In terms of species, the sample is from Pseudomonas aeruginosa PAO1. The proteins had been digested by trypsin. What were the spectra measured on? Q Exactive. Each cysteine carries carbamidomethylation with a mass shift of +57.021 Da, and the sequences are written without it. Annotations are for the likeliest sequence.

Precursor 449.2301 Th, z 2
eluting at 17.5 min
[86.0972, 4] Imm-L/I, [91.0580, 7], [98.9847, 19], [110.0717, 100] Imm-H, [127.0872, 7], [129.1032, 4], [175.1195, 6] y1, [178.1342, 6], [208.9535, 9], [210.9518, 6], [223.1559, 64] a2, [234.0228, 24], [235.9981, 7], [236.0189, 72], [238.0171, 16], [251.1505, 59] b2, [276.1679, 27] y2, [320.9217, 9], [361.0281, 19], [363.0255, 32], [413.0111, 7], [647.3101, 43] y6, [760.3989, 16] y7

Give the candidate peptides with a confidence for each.
HLGGQETR (secure)

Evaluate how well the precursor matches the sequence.
A theoretical m/z of 449.2305 puts the error at -0.9 ppm.